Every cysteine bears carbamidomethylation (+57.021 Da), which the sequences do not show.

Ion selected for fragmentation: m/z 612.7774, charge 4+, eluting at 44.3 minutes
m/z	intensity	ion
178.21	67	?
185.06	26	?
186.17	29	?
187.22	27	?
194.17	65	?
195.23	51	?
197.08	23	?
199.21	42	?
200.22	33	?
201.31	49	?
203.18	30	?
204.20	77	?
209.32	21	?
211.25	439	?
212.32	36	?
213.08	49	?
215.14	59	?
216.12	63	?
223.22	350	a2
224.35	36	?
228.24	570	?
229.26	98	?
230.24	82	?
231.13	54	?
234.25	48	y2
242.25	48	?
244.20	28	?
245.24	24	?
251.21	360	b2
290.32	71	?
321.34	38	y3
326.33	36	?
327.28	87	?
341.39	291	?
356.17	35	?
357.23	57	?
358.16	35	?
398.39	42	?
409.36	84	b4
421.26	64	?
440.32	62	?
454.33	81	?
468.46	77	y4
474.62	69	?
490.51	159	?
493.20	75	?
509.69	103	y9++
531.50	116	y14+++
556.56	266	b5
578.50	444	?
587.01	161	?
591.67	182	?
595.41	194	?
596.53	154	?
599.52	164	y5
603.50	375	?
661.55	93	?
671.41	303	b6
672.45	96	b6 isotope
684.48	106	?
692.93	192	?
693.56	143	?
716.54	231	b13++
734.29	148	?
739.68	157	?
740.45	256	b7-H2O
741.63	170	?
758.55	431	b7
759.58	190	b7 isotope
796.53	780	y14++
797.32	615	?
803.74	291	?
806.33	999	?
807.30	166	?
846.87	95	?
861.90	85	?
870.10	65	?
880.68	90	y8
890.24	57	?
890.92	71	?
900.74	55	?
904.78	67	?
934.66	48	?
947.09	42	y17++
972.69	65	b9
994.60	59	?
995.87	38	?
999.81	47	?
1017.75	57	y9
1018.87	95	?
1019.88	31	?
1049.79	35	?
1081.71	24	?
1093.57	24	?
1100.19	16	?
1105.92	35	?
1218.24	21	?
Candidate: HITGFDSVDDESKHSGHMFSSK - very high
Molecular formula: C104H154N30O37S | Monoisotopic mass: 2447.0812 Da | Precursor error: -0.3 ppm | Intensity explained: 32% | Backbone bonds with an ion: 13 of 21 | Neutral mass: 2447.080 Da | Order taken from the database: H1-I2, T3-G4, D10-K13, S15-H17, S21-K22

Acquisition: Protein cleavage by trypsin. MS2 resolution: low (0.5 m/z tolerance).